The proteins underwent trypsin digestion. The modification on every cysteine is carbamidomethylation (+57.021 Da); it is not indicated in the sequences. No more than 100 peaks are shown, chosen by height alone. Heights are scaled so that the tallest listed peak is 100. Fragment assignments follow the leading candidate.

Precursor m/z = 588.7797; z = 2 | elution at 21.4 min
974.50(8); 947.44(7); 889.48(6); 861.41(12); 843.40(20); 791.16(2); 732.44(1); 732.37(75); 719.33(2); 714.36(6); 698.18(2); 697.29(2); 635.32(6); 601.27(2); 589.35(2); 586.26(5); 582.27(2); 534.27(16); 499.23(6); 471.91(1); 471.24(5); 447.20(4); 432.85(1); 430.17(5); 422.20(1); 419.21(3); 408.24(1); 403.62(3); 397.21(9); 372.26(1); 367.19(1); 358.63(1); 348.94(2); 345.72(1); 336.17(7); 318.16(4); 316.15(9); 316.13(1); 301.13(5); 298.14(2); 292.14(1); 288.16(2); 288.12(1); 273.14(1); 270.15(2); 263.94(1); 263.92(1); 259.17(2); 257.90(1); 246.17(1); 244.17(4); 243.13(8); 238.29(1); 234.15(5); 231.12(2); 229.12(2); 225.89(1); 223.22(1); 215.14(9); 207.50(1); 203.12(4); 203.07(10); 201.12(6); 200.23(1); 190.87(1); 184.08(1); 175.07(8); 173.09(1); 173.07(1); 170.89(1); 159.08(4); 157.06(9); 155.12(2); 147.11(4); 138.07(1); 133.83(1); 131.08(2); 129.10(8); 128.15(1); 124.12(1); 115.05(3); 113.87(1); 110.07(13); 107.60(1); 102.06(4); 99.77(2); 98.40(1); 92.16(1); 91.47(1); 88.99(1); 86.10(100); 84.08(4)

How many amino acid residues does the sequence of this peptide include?
Number of residues: 10.

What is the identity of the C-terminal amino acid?
It is lysine (K).

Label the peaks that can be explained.
y1 +K 147.11, y2 +S 234.15, y3 +Y 397.21, y4 +H 534.27, y5 +T 635.32, y5++ 318.16, y6 +P 732.37, y7 +E 861.41, y8 +I 974.50, b2 +SD 203.07, b3 +I 316.15, y1-H2O 129.10, y6-H2O 714.36, y7-H2O 843.40, y7-H2O++ 422.20, b3-H2O 298.14, a2 175.07, a3 288.16, int. DI-CO 201.12, int. IE-CO 215.14, int. DI 229.12, int. IE 243.13, int. HY-CO 273.14, int. HY 301.13, int. PTH 336.17, int. PTHY 499.23, int. PTHYS 586.26, K-NH3 immonium 84.08, L/I immonium 86.10, E immonium 102.06, H immonium 110.07

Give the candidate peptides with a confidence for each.
SDIEPTHYSK
Confidence in the match: 99%
Next best: n/a

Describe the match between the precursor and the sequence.
Computed m/z 588.7802, giving -0.9 ppm error.

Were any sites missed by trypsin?
None.

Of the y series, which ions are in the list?
y1, y2, y3, y4, y5, y6, y7 and y8.